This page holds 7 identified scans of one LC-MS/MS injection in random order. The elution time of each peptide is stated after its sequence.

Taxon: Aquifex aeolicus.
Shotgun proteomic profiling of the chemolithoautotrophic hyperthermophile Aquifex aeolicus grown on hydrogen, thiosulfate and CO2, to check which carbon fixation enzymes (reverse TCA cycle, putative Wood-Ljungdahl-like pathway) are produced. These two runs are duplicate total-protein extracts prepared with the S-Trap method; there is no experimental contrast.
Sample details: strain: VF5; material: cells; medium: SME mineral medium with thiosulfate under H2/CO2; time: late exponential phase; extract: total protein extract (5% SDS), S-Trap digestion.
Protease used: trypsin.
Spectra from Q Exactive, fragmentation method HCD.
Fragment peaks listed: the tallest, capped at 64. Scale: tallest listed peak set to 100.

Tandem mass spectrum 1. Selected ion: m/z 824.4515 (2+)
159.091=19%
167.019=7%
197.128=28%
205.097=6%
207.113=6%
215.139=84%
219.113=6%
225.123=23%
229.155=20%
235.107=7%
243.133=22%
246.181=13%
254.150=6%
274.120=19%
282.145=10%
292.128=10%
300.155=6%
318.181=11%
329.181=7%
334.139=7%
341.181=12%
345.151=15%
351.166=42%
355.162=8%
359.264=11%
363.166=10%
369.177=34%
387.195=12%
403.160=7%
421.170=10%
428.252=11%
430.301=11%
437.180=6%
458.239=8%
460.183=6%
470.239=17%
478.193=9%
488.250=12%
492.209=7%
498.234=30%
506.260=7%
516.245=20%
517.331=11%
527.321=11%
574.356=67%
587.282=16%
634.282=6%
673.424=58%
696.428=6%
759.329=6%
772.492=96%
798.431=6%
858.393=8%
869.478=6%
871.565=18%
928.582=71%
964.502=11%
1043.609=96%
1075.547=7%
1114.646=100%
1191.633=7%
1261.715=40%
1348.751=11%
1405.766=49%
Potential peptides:
* EIGSFADGVVVGSALVK | 0.99
Fragment matches:
159.091=19% unassigned
167.019=7% unassigned
197.128=28% unassigned
205.097=6% unassigned
207.113=6% SF-CO internal
215.139=84% a2
219.113=6% FA internal
225.123=23% b2-H2O
229.155=20% y2-NH3
235.107=7% SF internal
243.133=22% b2
246.181=13% y2
254.150=6% unassigned
274.120=19% GSF-H2O internal
282.145=10% b3-H2O
292.128=10% GSF internal
300.155=6% b3
318.181=11% unassigned
329.181=7% GSAL internal
334.139=7% FAD internal
341.181=12% unassigned
345.151=15% unassigned
351.166=42% unassigned
355.162=8% unassigned
359.264=11% y3
363.166=10% GSFA internal
369.177=34% b4-H2O
387.195=12% unassigned
403.160=7% unassigned
421.170=10% SFAD internal
428.252=11% unassigned
430.301=11% y4
437.180=6% unassigned
458.239=8% unassigned
460.183=6% unassigned
470.239=17% unassigned
478.193=9% unassigned
488.250=12% unassigned
492.209=7% unassigned
498.234=30% unassigned
506.260=7% unassigned
516.245=20% b5-H2O
517.331=11% y5
527.321=11% unassigned
574.356=67% y6
587.282=16% b6-H2O
634.282=6% unassigned
673.424=58% y7
696.428=6% unassigned
759.329=6% b8-H2O
772.492=96% y8
798.431=6% unassigned
858.393=8% b9-H2O
869.478=6% unassigned
871.565=18% y9
928.582=71% y10
964.502=11% unassigned
1043.609=96% y11
1075.547=7% unassigned
1114.646=100% y12
1191.633=7% unassigned
1261.715=40% y13
1348.751=11% y14
1405.766=49% y15
RT (min): 130.1

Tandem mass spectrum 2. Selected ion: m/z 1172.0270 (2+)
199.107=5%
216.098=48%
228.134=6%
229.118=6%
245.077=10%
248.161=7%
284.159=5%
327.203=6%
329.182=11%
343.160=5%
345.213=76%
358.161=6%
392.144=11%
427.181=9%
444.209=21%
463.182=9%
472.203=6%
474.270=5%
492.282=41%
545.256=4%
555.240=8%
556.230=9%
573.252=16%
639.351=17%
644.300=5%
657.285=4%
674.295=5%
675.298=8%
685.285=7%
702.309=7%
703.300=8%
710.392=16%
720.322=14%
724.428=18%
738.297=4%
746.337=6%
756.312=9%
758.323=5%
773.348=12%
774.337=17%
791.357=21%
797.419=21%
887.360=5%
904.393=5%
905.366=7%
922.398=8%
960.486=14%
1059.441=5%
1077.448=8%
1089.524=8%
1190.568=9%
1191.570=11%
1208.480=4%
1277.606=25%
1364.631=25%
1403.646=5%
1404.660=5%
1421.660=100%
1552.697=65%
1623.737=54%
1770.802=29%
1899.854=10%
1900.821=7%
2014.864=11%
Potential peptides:
* TNLDEFAMGSSTEYSAFFPTK | 0.99
Fragment matches:
199.107=5% PT internal
216.098=48% b2
228.134=6% NL internal
229.118=6% LD internal
245.077=10% DE internal
248.161=7% y2
284.159=5% unassigned
327.203=6% y3-H2O
329.182=11% b3
343.160=5% NLD internal
345.213=76% y3
358.161=6% LDE internal
392.144=11% DEF internal
427.181=9% b4-NH3
444.209=21% b4
463.182=9% DEFA internal
472.203=6% NLDE internal
474.270=5% y4-H2O
492.282=41% y4
545.256=4% a5
555.240=8% b5-H2O
556.230=9% b5-NH3
573.252=16% b5
639.351=17% y5
644.300=5% unassigned
657.285=4% unassigned
674.295=5% unassigned
675.298=8% unassigned
685.285=7% unassigned
702.309=7% b6-H2O
703.300=8% b6-NH3
710.392=16% y6
720.322=14% b6
724.428=18% unassigned
738.297=4% unassigned
746.337=6% unassigned
756.312=9% unassigned
758.323=5% unassigned
773.348=12% b7-H2O
774.337=17% b7-NH3
791.357=21% b7
797.419=21% y7
887.360=5% unassigned
904.393=5% b8-H2O
905.366=7% b8-NH3
922.398=8% b8
960.486=14% y8
1059.441=5% unassigned
1077.448=8% unassigned
1089.524=8% y9
1190.568=9% y10
1191.570=11% y10 M+1
1208.480=4% unassigned
1277.606=25% y11
1364.631=25% y12
1403.646=5% y13-H2O
1404.660=5% y13-H2O M+1
1421.660=100% y13
1552.697=65% y14
1623.737=54% y15
1770.802=29% y16
1899.854=10% y17
1900.821=7% unassigned
2014.864=11% y18
RT (min): 137.2

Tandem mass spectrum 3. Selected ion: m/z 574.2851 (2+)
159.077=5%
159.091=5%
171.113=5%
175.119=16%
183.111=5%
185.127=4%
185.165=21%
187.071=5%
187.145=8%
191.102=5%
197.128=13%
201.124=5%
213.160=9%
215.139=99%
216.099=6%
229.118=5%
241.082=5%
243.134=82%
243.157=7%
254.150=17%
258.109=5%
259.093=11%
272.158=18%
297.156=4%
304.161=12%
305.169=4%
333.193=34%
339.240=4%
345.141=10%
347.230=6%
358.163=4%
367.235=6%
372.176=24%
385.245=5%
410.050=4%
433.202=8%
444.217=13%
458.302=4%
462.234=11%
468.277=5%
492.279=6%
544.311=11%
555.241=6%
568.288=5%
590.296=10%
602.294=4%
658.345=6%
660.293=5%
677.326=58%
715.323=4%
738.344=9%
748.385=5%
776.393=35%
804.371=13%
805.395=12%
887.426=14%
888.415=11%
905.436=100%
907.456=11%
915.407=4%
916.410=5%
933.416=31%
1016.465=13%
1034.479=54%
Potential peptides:
* IEEVSQEWK | 0.99
Fragment matches:
159.077=5% unassigned
159.091=5% imm. W
171.113=5% unassigned
175.119=16% unassigned
183.111=5% unassigned
185.127=4% unassigned
185.165=21% unassigned
187.071=5% unassigned
187.145=8% unassigned
191.102=5% unassigned
197.128=13% unassigned
201.124=5% EV-CO internal
213.160=9% unassigned
215.139=99% a2
216.099=6% SQ internal
229.118=5% EV internal
241.082=5% EE-H2O internal
243.134=82% b2
243.157=7% unassigned
254.150=17% unassigned
258.109=5% QE internal
259.093=11% EE internal
272.158=18% unassigned
297.156=4% unassigned
304.161=12% unassigned
305.169=4% unassigned
333.193=34% y2
339.240=4% unassigned
345.141=10% SQE internal
347.230=6% unassigned
358.163=4% EEV internal
367.235=6% unassigned
372.176=24% b3
385.245=5% unassigned
410.050=4% unassigned
433.202=8% unassigned
444.217=13% unassigned
458.302=4% unassigned
462.234=11% y3
468.277=5% unassigned
492.279=6% unassigned
544.311=11% unassigned
555.241=6% unassigned
568.288=5% unassigned
590.296=10% y4
602.294=4% unassigned
658.345=6% unassigned
660.293=5% y5-NH3
677.326=58% y5
715.323=4% unassigned
738.344=9% unassigned
748.385=5% unassigned
776.393=35% y6
804.371=13% unassigned
805.395=12% unassigned
887.426=14% y7-H2O
888.415=11% y7-NH3
905.436=100% y7
907.456=11% unassigned
915.407=4% unassigned
916.410=5% unassigned
933.416=31% unassigned
1016.465=13% y8-H2O
1034.479=54% y8
RT (min): 60.3

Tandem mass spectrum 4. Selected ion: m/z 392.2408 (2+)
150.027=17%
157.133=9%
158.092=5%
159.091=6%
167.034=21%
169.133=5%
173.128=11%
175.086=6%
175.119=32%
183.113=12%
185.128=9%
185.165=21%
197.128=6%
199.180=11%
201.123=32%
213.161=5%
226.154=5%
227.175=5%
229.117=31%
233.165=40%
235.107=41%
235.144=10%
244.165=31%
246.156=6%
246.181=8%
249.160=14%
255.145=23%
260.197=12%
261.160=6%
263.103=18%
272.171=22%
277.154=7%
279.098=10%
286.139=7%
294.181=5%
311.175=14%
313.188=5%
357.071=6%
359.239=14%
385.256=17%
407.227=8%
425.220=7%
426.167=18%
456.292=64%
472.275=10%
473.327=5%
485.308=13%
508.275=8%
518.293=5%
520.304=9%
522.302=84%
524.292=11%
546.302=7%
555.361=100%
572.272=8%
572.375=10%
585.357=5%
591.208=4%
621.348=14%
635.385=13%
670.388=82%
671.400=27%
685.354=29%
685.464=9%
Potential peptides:
* IDVAIPR | 0.99
Fragment matches:
150.027=17% unassigned
157.133=9% unassigned
158.092=5% y1-NH3
159.091=6% unassigned
167.034=21% unassigned
169.133=5% unassigned
173.128=11% unassigned
175.086=6% unassigned
175.119=32% y1
183.113=12% unassigned
185.128=9% unassigned
185.165=21% unassigned
197.128=6% unassigned
199.180=11% unassigned
201.123=32% a2
213.161=5% unassigned
226.154=5% unassigned
227.175=5% unassigned
229.117=31% b2
233.165=40% unassigned
235.107=41% unassigned
235.144=10% unassigned
244.165=31% unassigned
246.156=6% unassigned
246.181=8% unassigned
249.160=14% unassigned
255.145=23% y2-NH3
260.197=12% unassigned
261.160=6% unassigned
263.103=18% unassigned
272.171=22% y2
277.154=7% unassigned
279.098=10% unassigned
286.139=7% DVA internal
294.181=5% unassigned
311.175=14% unassigned
313.188=5% unassigned
357.071=6% unassigned
359.239=14% unassigned
385.256=17% y3
407.227=8% unassigned
425.220=7% unassigned
426.167=18% unassigned
456.292=64% y4
472.275=10% unassigned
473.327=5% unassigned
485.308=13% unassigned
508.275=8% unassigned
518.293=5% unassigned
520.304=9% unassigned
522.302=84% unassigned
524.292=11% unassigned
546.302=7% unassigned
555.361=100% y5
572.272=8% unassigned
572.375=10% unassigned
585.357=5% unassigned
591.208=4% unassigned
621.348=14% unassigned
635.385=13% unassigned
670.388=82% y6
671.400=27% unassigned
685.354=29% unassigned
685.464=9% unassigned
RT (min): 70.1

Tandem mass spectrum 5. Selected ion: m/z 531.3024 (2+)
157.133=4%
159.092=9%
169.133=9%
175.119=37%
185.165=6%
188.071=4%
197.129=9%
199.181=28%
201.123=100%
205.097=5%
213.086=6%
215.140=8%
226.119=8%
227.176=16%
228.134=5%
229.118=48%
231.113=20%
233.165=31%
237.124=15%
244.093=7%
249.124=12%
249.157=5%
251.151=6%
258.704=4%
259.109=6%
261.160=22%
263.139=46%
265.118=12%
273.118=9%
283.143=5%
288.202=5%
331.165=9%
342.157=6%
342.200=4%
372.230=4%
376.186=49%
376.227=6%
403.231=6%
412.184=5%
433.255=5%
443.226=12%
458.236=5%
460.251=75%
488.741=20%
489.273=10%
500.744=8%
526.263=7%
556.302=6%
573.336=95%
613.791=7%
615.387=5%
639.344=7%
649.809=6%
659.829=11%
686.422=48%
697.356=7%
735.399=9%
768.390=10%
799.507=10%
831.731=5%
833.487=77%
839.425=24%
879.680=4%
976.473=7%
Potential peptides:
* DIFLIGIDR | 0.99
Fragment matches:
157.133=4% unassigned
159.092=9% unassigned
169.133=9% unassigned
175.119=37% y1
185.165=6% unassigned
188.071=4% unassigned
197.129=9% unassigned
199.181=28% LI-CO internal
201.123=100% a2
205.097=5% unassigned
213.086=6% unassigned
215.140=8% unassigned
226.119=8% unassigned
227.176=16% LI internal
228.134=5% unassigned
229.118=48% b2
231.113=20% unassigned
233.165=31% IF-CO internal
237.124=15% unassigned
244.093=7% unassigned
249.124=12% unassigned
249.157=5% unassigned
251.151=6% unassigned
258.704=4% unassigned
259.109=6% unassigned
261.160=22% IF internal
263.139=46% unassigned
265.118=12% unassigned
273.118=9% y2-NH3
283.143=5% unassigned
288.202=5% unassigned
331.165=9% unassigned
342.157=6% unassigned
342.200=4% unassigned
372.230=4% unassigned
376.186=49% b3
376.227=6% unassigned
403.231=6% y3
412.184=5% unassigned
433.255=5% unassigned
443.226=12% y4-NH3
458.236=5% unassigned
460.251=75% y4
488.741=20% unassigned
489.273=10% b4
500.744=8% unassigned
526.263=7% unassigned
556.302=6% y5-NH3
573.336=95% y5
613.791=7% unassigned
615.387=5% unassigned
639.344=7% unassigned
649.809=6% unassigned
659.829=11% unassigned
686.422=48% y6
697.356=7% unassigned
735.399=9% unassigned
768.390=10% unassigned
799.507=10% unassigned
831.731=5% unassigned
833.487=77% y7
839.425=24% unassigned
879.680=4% unassigned
976.473=7% unassigned
RT (min): 132.3

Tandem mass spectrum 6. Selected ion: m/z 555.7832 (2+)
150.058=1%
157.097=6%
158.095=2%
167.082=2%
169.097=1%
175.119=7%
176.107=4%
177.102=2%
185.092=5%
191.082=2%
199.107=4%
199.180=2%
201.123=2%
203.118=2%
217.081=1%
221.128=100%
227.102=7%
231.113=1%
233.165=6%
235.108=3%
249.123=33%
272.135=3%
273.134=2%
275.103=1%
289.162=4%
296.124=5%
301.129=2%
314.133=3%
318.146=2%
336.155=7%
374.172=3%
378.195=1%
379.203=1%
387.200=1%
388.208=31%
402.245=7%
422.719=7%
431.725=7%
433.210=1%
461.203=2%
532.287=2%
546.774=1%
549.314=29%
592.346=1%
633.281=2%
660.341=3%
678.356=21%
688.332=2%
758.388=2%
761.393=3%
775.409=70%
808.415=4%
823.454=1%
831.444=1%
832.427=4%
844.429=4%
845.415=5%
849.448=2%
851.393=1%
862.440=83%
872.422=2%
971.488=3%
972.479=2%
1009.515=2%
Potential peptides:
* TFSPEFLNR | 0.99
Fragment matches:
150.058=1% unassigned
157.097=6% SP-CO internal
158.095=2% y1-NH3
167.082=2% SP-H2O internal
169.097=1% unassigned
175.119=7% y1
176.107=4% unassigned
177.102=2% unassigned
185.092=5% SP internal
191.082=2% unassigned
199.107=4% PE-CO internal
199.180=2% unassigned
201.123=2% unassigned
203.118=2% unassigned
217.081=1% unassigned
221.128=100% a2
227.102=7% PE internal
231.113=1% b2-H2O
233.165=6% unassigned
235.108=3% FS internal
249.123=33% b2
272.135=3% y2-NH3
273.134=2% unassigned
275.103=1% unassigned
289.162=4% y2
296.124=5% SPE-H2O internal
301.129=2% unassigned
314.133=3% SPE internal
318.146=2% b3-H2O
336.155=7% b3
374.172=3% PEF internal
378.195=1% unassigned
379.203=1% y6-H2O++
387.200=1% unassigned
388.208=31% y6++
402.245=7% y3
422.719=7% y7-H2O++
431.725=7% y7++
433.210=1% b4
461.203=2% FSPE internal
532.287=2% y4-NH3
546.774=1% p-H2O++
549.314=29% y4
592.346=1% unassigned
633.281=2% unassigned
660.341=3% y5-H2O
678.356=21% y5
688.332=2% unassigned
758.388=2% y6-NH3
761.393=3% unassigned
775.409=70% y6
808.415=4% unassigned
823.454=1% unassigned
831.444=1% unassigned
832.427=4% unassigned
844.429=4% y7-H2O
845.415=5% y7-NH3
849.448=2% unassigned
851.393=1% unassigned
862.440=83% y7
872.422=2% unassigned
971.488=3% unassigned
972.479=2% unassigned
1009.515=2% y8
RT (min): 93.9

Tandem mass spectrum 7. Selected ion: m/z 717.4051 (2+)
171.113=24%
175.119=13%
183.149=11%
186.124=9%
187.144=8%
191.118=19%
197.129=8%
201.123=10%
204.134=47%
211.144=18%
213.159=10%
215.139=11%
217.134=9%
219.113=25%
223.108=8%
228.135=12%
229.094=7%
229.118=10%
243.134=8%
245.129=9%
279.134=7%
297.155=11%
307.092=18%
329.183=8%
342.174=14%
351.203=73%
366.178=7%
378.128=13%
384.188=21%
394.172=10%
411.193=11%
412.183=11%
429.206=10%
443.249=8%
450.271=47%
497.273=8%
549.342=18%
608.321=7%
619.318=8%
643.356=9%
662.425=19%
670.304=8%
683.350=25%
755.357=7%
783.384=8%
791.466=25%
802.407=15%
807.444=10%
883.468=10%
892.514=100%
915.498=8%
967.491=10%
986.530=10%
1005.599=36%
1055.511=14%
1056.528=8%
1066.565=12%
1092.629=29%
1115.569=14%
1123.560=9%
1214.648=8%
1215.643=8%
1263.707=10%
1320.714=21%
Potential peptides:
* LGGNSLTELVVFGK | 0.99
Fragment matches:
171.113=24% b2
175.119=13% unassigned
183.149=11% unassigned
186.124=9% y2-H2O
187.144=8% LT-CO internal
191.118=19% unassigned
197.129=8% LT-H2O internal
201.123=10% SL internal
204.134=47% y2
211.144=18% unassigned
213.159=10% LV internal
215.139=11% LT internal
217.134=9% unassigned
219.113=25% unassigned
223.108=8% unassigned
228.135=12% b3
229.094=7% GGN internal
229.118=10% unassigned
243.134=8% EL internal
245.129=9% unassigned
279.134=7% unassigned
297.155=11% unassigned
307.092=18% unassigned
329.183=8% unassigned
342.174=14% b4
351.203=73% y3
366.178=7% unassigned
378.128=13% unassigned
384.188=21% unassigned
394.172=10% unassigned
411.193=11% unassigned
412.183=11% b5-NH3
429.206=10% b5
443.249=8% TELV internal
450.271=47% y4
497.273=8% unassigned
549.342=18% y5
608.321=7% unassigned
619.318=8% unassigned
643.356=9% unassigned
662.425=19% y6
670.304=8% unassigned
683.350=25% unassigned
755.357=7% b8-NH3
783.384=8% unassigned
791.466=25% y7
802.407=15% unassigned
807.444=10% unassigned
883.468=10% unassigned
892.514=100% y8
915.498=8% unassigned
967.491=10% unassigned
986.530=10% unassigned
1005.599=36% y9
1055.511=14% unassigned
1056.528=8% unassigned
1066.565=12% unassigned
1092.629=29% y10
1115.569=14% unassigned
1123.560=9% unassigned
1214.648=8% unassigned
1215.643=8% unassigned
1263.707=10% unassigned
1320.714=21% y13
RT (min): 131.6